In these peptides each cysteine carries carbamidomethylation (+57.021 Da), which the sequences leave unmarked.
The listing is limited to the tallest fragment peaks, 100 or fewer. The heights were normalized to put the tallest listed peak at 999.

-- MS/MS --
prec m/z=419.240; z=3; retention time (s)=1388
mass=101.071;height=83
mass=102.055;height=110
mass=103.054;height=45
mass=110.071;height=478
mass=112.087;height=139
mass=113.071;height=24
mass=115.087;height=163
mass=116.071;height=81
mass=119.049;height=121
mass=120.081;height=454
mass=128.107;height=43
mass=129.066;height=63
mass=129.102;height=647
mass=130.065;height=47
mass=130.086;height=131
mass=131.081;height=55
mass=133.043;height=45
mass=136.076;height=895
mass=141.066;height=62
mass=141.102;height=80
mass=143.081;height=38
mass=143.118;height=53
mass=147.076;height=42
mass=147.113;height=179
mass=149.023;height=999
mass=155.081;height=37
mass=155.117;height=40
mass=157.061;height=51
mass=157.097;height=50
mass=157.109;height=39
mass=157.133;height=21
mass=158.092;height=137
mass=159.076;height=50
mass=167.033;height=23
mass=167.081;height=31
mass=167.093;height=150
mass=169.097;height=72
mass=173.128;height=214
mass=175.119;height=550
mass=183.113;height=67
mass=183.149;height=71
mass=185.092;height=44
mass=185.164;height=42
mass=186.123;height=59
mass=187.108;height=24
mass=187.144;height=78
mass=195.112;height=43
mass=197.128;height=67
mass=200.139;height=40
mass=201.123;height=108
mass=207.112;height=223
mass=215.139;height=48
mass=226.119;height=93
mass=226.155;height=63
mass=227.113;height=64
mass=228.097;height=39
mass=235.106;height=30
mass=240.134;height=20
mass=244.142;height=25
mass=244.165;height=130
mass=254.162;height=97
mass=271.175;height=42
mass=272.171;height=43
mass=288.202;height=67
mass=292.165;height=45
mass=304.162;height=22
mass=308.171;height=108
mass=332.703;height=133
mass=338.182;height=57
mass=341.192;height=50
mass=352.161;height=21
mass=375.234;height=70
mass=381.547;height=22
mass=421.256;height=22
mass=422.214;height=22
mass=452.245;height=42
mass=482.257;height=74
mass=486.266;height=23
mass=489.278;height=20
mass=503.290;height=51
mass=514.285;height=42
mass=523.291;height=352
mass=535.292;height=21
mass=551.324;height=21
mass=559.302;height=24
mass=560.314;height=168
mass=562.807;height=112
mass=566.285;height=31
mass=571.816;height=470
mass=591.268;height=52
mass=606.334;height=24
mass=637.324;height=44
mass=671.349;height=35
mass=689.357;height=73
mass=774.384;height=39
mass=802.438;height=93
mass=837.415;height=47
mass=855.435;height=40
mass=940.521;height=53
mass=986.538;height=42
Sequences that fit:
#1 LPSRLEGGASLR | highly likely
Cleavages seen: 9 of 11
Source protein: Phosphatidylinositol 3,4,5-trisphosphate-dependent Rac exchanger 1 protein (PREX1, Q8TCU6)
Protein positions: 1451-1462
Protein's organism: Homo sapiens
Assigned peaks:
175.119,y1
288.202,y2
375.234,y3
503.290,y5
560.314,y6
689.357,y7
802.438,y8
523.291,y10^2
571.816,y11^2
381.547,y11^3
157.109,y1-H2O
158.092,y1-NH3
271.175,y2-NH3
486.266,y5-NH3
671.349,y7-H2O
940.521,y9-H2O
514.285,y10-H2O^2
562.807,y11-H2O^2
183.149,a2
341.192,internal PSR
102.055,E immonium
112.087,R-NH3 immonium

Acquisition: Sampled organism(s): Homo sapiens. Sample details: strain: HUVEC (primary human umbilical vein endothelial cells); material: endothelial cells; treatment: interleukin 1-beta; extract: cytoplasmic fraction; method: Q Exactive, data-dependent acquisition, label-free. The protease used was trypsin. For these spectra the fragmentation method was HCD.